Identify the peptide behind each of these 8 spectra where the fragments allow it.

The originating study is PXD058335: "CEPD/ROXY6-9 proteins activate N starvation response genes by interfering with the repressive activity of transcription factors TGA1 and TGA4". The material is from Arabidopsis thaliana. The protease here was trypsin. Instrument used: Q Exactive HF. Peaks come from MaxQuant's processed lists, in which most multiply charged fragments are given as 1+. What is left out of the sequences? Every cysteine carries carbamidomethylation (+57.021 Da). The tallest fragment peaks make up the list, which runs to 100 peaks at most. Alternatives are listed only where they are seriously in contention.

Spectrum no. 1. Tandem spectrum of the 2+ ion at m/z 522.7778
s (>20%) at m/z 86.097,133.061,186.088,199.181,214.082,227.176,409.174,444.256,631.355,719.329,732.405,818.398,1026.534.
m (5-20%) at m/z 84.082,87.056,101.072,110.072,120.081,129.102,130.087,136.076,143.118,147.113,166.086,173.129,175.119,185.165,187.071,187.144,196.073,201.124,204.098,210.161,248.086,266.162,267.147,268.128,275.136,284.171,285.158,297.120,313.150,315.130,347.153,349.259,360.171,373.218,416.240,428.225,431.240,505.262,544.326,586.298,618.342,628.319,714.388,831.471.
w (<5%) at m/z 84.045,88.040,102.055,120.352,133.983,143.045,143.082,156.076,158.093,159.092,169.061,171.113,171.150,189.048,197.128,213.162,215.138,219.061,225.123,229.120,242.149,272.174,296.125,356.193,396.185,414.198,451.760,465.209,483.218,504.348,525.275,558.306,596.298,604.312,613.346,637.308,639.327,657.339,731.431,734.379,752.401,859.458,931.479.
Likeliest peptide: [+27.9949]-NAVTSIFHK
Match probability: 85%
Other candidates: another sequence or form (prob. 15%)
Modifications: formylation on the N-terminus; Calculated mass: 1043.5400 Da; Measured neutral mass: 1043.541 Da
Peak annotations: 147.113 = y1+ | 284.171 = y2+ | 431.240 = y3+ | 544.326 = y4+ | 631.355 = y5+ | 732.405 = y6+ | 831.471 = y7+ | 416.240 = y7++ | 451.760 = y8++ | 143.045 = b1+ | 214.082 = b2+ | 313.150 = b3+ | 414.198 = b4+ | 129.102 = y1-H2O+ | 130.087 = y1-NH3+ | 266.162 = y2-H2O+ | 267.147 = y2-NH3+ | 613.346 = y5-H2O+ | 714.388 = y6-H2O+ | 196.073 = b2-H2O+ | 296.125 = b3-NH3+ | 396.185 = b4-H2O+ | 483.218 = b5-H2O+ | 596.298 = b6-H2O+ | 186.088 = a2+ | 285.158 = a3+ | 143.118 = internal-AV-CO | 171.113 = internal-AV | 173.129 = internal-VT-CO | 201.124 = internal-VT | 84.082 = K-NH3 immonium | 86.097 = L/I immonium | 87.056 = N immonium | 110.072 = H immonium | 120.081 = F immonium

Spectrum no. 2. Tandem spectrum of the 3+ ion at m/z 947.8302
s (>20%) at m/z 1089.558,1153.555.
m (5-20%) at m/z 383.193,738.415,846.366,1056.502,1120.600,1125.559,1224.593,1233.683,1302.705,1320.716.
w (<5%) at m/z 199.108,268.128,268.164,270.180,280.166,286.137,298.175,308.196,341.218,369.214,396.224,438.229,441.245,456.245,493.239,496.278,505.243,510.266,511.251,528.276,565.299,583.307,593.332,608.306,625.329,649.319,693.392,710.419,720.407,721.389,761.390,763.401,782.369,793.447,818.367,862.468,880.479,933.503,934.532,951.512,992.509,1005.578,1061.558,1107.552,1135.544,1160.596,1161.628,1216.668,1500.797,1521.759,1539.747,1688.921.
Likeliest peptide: IGAATNPIPVADISPTVAPPIPS[+27.9949]EPM[+15.9949]NK
Match probability: 40%
Other candidates: another sequence or form (prob. 60%)
Measured neutral mass: 2840.469 Da
Peak annotations: 505.243 = y4+ | 846.366 = y7+ | 1056.502 = y9+ | 1153.555 = y10+ | 1224.593 = y11+ | 1521.759 = y14+ | 761.390 = y14++ | 528.276 = b6+ | 625.329 = b7+ | 738.415 = b8+ | 934.532 = b10+ | 1005.578 = b11+ | 1120.600 = b12+ | 1233.683 = b13+ | 1320.716 = b14+ | 1688.921 = b18+ | 441.245 = y4-CH4SO+ | 782.369 = y7-CH4SO+ | 992.509 = y9-CH4SO+ | 1089.558 = y10-CH4SO+ | 1135.544 = y10-H2O+ | 1160.596 = y11-CH4SO+ | 396.224 = b5-H2O+ | 510.266 = b6-H2O+ | 511.251 = b6-NH3+ | 608.306 = b7-NH3+ | 720.407 = b8-H2O+ | 721.389 = b8-NH3+ | 1216.668 = b13-NH3+ | 1302.705 = b14-H2O+ | 1500.797 = b16-H2O+ | 710.419 = a8+ | 199.108 = internal-PT | 268.164 = internal-PVA | 280.166 = internal-ISP-H2O | 286.137 = internal-VAD | 298.175 = internal-ISP | 308.196 = internal-PIP | 369.214 = internal-PTVA | 383.193 = internal-PVAD | 496.278 = internal-PVADI | 583.307 = internal-PVADIS | 593.332 = internal-PIPVAD | 649.319 = internal-PPIPS[+27.9949]E

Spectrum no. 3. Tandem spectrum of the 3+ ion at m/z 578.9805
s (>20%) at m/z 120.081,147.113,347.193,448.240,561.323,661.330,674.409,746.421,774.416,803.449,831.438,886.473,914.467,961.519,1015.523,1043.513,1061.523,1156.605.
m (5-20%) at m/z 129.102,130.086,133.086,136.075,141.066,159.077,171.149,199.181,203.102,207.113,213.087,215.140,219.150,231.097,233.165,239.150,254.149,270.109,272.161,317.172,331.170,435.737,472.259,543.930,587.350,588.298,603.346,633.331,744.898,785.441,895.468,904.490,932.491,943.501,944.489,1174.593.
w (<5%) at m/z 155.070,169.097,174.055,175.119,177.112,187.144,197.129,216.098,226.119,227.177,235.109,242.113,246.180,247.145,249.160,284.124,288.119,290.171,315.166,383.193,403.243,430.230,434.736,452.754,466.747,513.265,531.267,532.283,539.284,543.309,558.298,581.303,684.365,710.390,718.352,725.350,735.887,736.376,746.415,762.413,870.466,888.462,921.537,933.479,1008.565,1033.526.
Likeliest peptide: FVREELGTELLTGE[+14.0157]K
Match probability: 90%
Other candidates: nothing close
Modifications: methylation on E14; Calculated mass: 1733.9200 Da; Measured neutral mass: 1733.920 Da
Peak annotations: 147.113 = y1+ | 290.171 = y2+ | 347.193 = y3+ | 448.240 = y4+ | 561.323 = y5+ | 674.409 = y6+ | 803.449 = y7+ | 904.490 = y8+ | 452.754 = y8++ | 961.519 = y9+ | 744.898 = y13++ | 247.145 = b2+ | 403.243 = b3+ | 532.283 = b4+ | 661.330 = b5+ | 331.170 = b5++ | 774.416 = b6+ | 831.438 = b7+ | 932.491 = b8+ | 466.747 = b8++ | 1061.523 = b9+ | 531.267 = b9++ | 129.102 = y1-H2O+ | 130.086 = y1-NH3+ | 272.161 = y2-H2O+ | 430.230 = y4-H2O+ | 543.309 = y5-H2O+ | 785.441 = y7-H2O+ | 943.501 = y9-H2O+ | 944.489 = y9-NH3+ | 472.259 = y9-H2O++ | 735.887 = y13-H2O++ | 914.467 = b8-H2O+ | 1043.513 = b9-H2O+ | 1156.605 = b10-H2O+ | 219.150 = a2+ | 633.331 = a5+ | 746.421 = a6+ | 1033.526 = a9+ | 141.066 = internal-GT-H2O | 159.077 = internal-GT | 187.144 = internal-LT-CO | 197.129 = internal-LT-H2O | 199.181 = internal-LL-CO | 203.102 = internal-TE-CO | 213.087 = internal-TE-H2O | 215.140 = internal-LT | 227.177 = internal-LL | 231.097 = internal-TE | 270.109 = internal-GTE-H2O | 288.119 = internal-GTE | 120.081 = F immonium

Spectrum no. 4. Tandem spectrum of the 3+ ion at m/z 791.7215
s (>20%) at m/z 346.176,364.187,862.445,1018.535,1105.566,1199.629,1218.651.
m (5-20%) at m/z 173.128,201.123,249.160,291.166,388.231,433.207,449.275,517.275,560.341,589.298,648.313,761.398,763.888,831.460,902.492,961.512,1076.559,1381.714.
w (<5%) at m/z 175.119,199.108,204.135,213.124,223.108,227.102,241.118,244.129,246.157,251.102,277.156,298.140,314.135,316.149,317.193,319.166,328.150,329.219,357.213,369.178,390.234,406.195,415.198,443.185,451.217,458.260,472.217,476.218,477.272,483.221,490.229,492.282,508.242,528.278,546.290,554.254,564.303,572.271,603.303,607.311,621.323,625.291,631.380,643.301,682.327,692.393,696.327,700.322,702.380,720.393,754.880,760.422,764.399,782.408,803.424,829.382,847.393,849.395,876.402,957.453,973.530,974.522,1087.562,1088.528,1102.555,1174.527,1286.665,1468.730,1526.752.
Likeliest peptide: not identified
Measured neutral mass: 2372.143 Da

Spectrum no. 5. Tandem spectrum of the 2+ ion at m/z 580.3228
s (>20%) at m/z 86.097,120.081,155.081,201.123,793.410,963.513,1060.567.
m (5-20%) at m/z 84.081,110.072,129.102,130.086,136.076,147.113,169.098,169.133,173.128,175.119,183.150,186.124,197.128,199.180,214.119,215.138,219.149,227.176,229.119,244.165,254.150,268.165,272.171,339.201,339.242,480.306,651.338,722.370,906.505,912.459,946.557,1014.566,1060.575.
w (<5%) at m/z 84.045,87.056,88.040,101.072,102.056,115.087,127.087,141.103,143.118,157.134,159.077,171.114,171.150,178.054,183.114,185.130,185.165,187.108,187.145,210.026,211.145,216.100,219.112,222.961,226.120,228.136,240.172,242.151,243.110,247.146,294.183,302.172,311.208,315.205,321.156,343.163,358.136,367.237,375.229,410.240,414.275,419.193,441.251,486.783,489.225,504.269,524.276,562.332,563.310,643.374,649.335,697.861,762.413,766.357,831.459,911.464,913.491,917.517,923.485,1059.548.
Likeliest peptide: VPGIAAFELS[+27.9949]K
Match probability: 90%
Other candidates: nothing close
Modifications: formylation on S10; Calculated mass: 1158.6285 Da; Measured neutral mass: 1158.631 Da
Peak annotations: 147.113 = y1+ | 375.229 = y3+ | 504.269 = y4+ | 651.338 = y5+ | 722.370 = y6+ | 793.410 = y7+ | 906.505 = y8+ | 963.513 = y9+ | 1060.567 = y10+ | 197.128 = b2+ | 254.150 = b3+ | 367.237 = b4+ | 129.102 = y1-H2O+ | 130.086 = y1-NH3+ | 169.133 = a2+ | 339.242 = a4+ | 127.087 = internal-PG-CO | 143.118 = internal-GI-CO | 155.081 = internal-PG | 157.134 = internal-IA-CO | 171.114 = internal-GI | 185.130 = internal-IA | 201.123 = internal-LS[+27.9949]-CO | 219.112 = internal-AF | 229.119 = internal-LS[+27.9949] | 242.151 = internal-GIA | 268.165 = internal-PGI | 339.201 = internal-PGIA | 410.240 = internal-PGIAA | 419.193 = internal-AAFE | 84.045 = E-H2O immonium | 84.081 = K-NH3 immonium | 86.097 = L/I immonium | 102.056 = E immonium | 120.081 = F immonium

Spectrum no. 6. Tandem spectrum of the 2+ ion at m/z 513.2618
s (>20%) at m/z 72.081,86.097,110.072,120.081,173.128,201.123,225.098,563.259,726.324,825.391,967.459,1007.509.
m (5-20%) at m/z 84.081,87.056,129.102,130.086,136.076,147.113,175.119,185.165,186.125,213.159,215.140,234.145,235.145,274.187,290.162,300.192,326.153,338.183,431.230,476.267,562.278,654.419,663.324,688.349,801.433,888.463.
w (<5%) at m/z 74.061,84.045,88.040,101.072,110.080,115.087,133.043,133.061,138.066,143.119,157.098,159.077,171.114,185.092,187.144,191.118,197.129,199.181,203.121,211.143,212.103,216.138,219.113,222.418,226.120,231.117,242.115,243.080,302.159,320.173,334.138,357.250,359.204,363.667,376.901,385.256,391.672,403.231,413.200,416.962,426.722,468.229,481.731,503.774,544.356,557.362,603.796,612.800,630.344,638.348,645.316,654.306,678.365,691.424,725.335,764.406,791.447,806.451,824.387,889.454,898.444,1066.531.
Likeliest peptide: SIVYCQ[+0.9840]VR
Match probability: 99%
Other candidates: nothing close
Modifications: deamidation on Q6; Calculated mass: 1024.5012 Da; Measured neutral mass: 1024.509 Da
Peak annotations: 175.119 = y1+ | 274.187 = y2+ | 403.231 = y3+ | 563.259 = y4+ | 726.324 = y5+ | 363.667 = y5++ | 825.391 = y6+ | 413.200 = y6++ | 201.123 = b2+ | 300.192 = b3+ | 173.128 = a2+ | 185.165 = internal-IV-CO | 213.159 = internal-IV | 72.081 = V immonium | 86.097 = L/I immonium | 133.043 = C(cam) immonium | 136.076 = Y immonium

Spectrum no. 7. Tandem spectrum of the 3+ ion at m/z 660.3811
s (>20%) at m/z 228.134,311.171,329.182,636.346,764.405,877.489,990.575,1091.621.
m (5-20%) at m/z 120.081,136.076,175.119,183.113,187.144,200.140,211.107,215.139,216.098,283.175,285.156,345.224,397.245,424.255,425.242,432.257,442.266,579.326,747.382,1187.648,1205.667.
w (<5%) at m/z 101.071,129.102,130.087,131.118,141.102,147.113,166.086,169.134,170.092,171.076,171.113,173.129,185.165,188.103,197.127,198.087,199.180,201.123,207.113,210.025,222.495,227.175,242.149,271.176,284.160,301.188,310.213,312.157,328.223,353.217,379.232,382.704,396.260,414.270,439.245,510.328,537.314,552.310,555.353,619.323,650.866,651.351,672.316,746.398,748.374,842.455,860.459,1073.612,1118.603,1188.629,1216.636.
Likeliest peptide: AAM[+15.9949]LVRINTLLQGFSGIR at M+3
Match probability: 99%
Other candidates: nothing close
Modifications: oxidation on M3; Calculated mass: 1975.1037 Da; Measured neutral mass: 1978.121 Da (M+3 peak)
Peak annotations: 175.119 = y1+ | 345.224 = y3+ | 432.257 = y4+ | 579.326 = y5+ | 636.346 = y6+ | 764.405 = y7+ | 382.704 = y7++ | 877.489 = y8+ | 439.245 = y8++ | 990.575 = y9+ | 1091.621 = y10+ | 1205.667 = y11+ | 271.176 = y2-NH3+ | 619.323 = y6-NH3+ | 746.398 = y7-H2O+ | 747.382 = y7-NH3+ | 860.459 = y8-NH3+ | 1073.612 = y10-H2O+ | 537.314 = y10-H2O++ | 1187.648 = y11-H2O+ | 1188.629 = y11-NH3+ | 650.866 = y12-H2O++ | 171.113 = internal-GI | 187.144 = internal-TL-CO | 188.103 = internal-NT-CO | 197.127 = internal-TL-H2O | 198.087 = internal-NT-H2O | 199.180 = internal-LL-CO | 200.140 = internal-IN-CO | 215.139 = internal-TL | 216.098 = internal-NT | 227.175 = internal-LL | 228.134 = internal-IN | 242.149 = internal-LQ | 310.213 = internal-TLL-H2O | 311.171 = internal-INT-H2O | 328.223 = internal-TLL | 329.182 = internal-INT | 442.266 = internal-INTL | 101.071 = Q immonium | 120.081 = F immonium

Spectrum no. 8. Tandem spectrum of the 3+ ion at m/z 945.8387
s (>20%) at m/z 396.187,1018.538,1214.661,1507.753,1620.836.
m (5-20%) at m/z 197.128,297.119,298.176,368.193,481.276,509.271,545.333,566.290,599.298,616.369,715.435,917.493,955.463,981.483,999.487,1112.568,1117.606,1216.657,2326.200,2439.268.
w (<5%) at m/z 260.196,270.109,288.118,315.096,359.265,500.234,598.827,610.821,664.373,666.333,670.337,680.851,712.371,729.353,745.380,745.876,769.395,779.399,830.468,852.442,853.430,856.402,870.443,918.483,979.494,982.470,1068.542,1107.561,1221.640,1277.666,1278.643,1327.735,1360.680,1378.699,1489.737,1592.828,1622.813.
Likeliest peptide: EGQVIGYLHQ[-17.0265]LGTELPVTSDVAGEVLK
Match probability: 60%
Other candidates: another sequence or form (prob. 40%)
Measured neutral mass: 2834.494 Da
Peak annotations: 260.196 = y2+ | 359.265 = y3+ | 545.333 = y5+ | 616.369 = y6+ | 715.435 = y7+ | 830.468 = y8+ | 917.493 = y9+ | 1018.538 = y10+ | 1117.606 = y11+ | 1214.661 = y12+ | 1327.735 = y13+ | 664.373 = y13++ | 1221.640 = b11+ | 1278.643 = b12+ | 598.827 = y12-H2O++ | 297.119 = b3-H2O+ | 396.187 = b4-H2O+ | 509.271 = b5-H2O+ | 566.290 = b6-H2O+ | 729.353 = b7-H2O+ | 979.494 = b9-H2O+ | 745.876 = b14-H2O++ | 197.128 = internal-PV | 270.109 = internal-GTE-H2O | 288.118 = internal-GTE | 298.176 = internal-PVT | 500.234 = internal-PVTSD | 599.298 = internal-PVTSDV